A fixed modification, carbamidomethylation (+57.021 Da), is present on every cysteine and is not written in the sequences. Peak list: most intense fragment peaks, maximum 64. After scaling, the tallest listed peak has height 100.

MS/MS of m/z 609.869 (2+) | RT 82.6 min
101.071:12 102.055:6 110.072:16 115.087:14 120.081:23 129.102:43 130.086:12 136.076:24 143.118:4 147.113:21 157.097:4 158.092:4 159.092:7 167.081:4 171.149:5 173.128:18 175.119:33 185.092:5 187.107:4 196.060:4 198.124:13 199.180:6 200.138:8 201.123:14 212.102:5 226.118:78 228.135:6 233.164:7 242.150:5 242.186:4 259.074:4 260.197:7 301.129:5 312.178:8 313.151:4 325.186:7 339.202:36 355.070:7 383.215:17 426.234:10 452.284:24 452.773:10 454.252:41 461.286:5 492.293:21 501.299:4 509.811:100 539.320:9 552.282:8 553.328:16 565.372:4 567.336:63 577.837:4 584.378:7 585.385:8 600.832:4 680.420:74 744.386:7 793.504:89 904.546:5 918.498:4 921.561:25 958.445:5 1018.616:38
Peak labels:
y1 +R: 175.119
y2 +H: 312.178
y3 +A: 383.215
y4 +A: 454.252
y5 +L: 567.336
y6 +L: 680.420
y7 +L: 793.504
y8 +Q: 921.561
y8++: 461.286
y9 +P: 1018.616
y9++: 509.811
y10++ +S: 553.328
b2 +IS: 201.123
b4 +PQ: 426.234
b5 +L: 539.320
y1-NH3: 158.092
y8-NH3++: 452.773
y9-NH3++: 501.299
a2: 173.128
int(SP-CO): 157.097
int(SP-H2O): 167.081
int(SP): 185.092
int(PQ-CO): 198.124
int(PQ): 226.118
int(QL): 242.150
int(SPQ): 313.151
int(PQL): 339.202
int(PQLL): 452.284
int(PQLLL): 565.372
immonium Q: 101.071
immonium H: 110.072
Likeliest peptide: ISPQLLLAAHR
ID confidence: 0.99
PTMs: none
Chemical formula: C55H95N17O14
Theoretical neutral mass: 1217.7244 Da
Matched intensity: 72%
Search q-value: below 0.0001
Organism: Mus musculus
Residues the ladder does not order: none

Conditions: The sample was obtained from Mus musculus. Sample details: genotype: wild type; material: intestine; extract: integral membrane fraction (carbonate-extracted); time: adult. Digestion enzyme: trypsin.